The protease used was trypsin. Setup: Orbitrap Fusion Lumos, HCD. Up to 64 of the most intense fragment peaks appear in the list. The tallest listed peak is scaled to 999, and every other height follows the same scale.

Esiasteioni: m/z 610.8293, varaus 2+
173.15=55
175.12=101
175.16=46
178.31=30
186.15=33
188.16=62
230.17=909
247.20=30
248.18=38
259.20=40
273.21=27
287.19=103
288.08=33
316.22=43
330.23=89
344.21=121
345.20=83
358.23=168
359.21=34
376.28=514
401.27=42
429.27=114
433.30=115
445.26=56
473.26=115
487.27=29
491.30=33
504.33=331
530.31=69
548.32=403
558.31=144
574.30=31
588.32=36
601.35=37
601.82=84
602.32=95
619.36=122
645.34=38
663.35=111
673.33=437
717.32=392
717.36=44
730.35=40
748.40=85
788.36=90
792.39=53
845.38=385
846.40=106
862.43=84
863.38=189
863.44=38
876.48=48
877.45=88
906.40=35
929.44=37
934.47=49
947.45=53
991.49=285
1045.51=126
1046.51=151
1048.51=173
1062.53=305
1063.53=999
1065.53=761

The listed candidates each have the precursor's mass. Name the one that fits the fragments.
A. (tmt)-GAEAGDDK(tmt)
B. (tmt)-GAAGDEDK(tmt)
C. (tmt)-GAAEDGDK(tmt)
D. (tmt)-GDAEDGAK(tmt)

C.

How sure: 0.99
Labelled peaks: tag ion (230.17) | y1 (376.28) | b5 (673.33) | y3 (548.32) | b7 (845.38) | b2 (358.23) | b4 (558.31) | b3 (429.27) | y4 (663.35) | y6-NH3 (846.40) | b1 (287.19) | prec-H2O²⁺ 13C (602.32) | a2 (330.23) | prec-H2O²⁺ (601.82) | y3-H2O (530.31) | y5 (792.39) | y7 (934.47) | a3 (401.27) | b6 (730.35) | a1 (259.20) | y4-H2O (645.34) | y2 (491.30) | internal-DGD (288.08)
Likely co-fragmented peptide: (tmt)-EGATEETVR (2+, m/z 610.82): y1 (175.12) | b3 (487.27) | b4 (588.32) | b5 (717.36) | y8 (862.43) | b7 (947.45)